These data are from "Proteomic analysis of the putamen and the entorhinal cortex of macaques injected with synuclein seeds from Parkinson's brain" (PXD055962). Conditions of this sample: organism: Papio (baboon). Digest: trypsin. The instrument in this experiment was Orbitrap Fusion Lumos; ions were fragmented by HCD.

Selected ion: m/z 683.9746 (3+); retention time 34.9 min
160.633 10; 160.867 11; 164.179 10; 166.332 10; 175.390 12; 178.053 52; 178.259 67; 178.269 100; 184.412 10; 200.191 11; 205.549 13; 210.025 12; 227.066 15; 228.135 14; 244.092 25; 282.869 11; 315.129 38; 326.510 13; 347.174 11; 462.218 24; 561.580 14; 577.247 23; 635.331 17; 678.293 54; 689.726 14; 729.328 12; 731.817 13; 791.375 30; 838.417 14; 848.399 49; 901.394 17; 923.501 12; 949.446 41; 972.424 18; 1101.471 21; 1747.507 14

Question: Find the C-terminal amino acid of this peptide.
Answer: Lysine [K].

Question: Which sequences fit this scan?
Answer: DQALKDDDAETGLTDGEEK
Probability: 0.99

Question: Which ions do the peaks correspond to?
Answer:
b2-NH3: 227.066
b2: 244.092
b3: 315.129
y4: 462.218
y5: 577.247
y6: 678.293
y7: 791.375
y8: 848.399
b8: 901.394
y9: 949.446
b9: 972.424
b10: 1101.471

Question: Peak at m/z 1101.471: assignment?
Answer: The identity of the m/z 1101.471 peak is b10: the first 10 residues (DQALKDDDAE), charge 1+.

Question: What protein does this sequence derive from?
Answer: Synaptotagmin (SYT1, A0A096MSC6, Papio anubis), residues 199 to 217.

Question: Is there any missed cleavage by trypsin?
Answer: The missed-cleavage count is 1, with no cut after K5.